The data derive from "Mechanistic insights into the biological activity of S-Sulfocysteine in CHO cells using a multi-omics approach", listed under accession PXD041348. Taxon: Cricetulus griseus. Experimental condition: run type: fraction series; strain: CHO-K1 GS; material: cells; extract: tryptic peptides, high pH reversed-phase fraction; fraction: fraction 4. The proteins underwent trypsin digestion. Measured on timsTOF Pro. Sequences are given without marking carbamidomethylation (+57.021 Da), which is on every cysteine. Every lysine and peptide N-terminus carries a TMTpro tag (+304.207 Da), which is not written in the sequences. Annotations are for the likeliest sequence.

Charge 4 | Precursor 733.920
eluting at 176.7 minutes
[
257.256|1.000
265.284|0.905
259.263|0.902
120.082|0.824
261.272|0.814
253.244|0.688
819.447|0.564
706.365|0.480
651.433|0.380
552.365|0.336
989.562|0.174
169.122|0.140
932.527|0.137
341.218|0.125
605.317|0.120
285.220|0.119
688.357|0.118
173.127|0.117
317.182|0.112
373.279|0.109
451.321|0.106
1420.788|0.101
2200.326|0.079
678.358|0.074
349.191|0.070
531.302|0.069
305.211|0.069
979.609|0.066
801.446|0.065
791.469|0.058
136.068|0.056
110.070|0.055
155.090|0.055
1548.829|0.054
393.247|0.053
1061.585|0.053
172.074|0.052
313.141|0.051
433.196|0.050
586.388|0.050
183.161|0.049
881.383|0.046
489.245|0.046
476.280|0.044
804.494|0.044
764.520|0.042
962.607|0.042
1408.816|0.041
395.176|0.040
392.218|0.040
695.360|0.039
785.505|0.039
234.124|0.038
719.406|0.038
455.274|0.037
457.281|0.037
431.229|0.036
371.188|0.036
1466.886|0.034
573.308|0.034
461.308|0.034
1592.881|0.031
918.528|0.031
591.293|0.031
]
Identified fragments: [(451.321, "y1+ +K"), (552.365, "y2+ +T"), (651.433, "y3+ +V"), (764.520, "y4+ +L"), (979.609, "y6+ +NT"), (476.280, "b2+ +NG"), (605.317, "b3+ +E"), (706.365, "b4+ +T"), (819.447, "b5+ +L"), (932.527, "b6+ +L"), (989.562, "b7+ +G"), (1420.788, "b11+"), (688.357, "b4-H2O+"), (801.446, "b5-H2O+"), (341.218, "internal LGAV"), (120.082, "immonium F"), (305.211, "cleaved tag")]
First choice: NGETLLGAVNFFVSSINTLVTK
Match confidence: 99%
Modified residues: only the fixed ones | Molecular formula: C121[13C]14H220N28[15N]4O39 | Backbone bonds with an ion: 12 of 21 | From protein: ADP-ribosylation factor interacting protein 2 (Arfip2, G3IDF4) | Protein positions: 195-216 | Species: Cricetulus griseus | Neutral mass: 2931.651 Da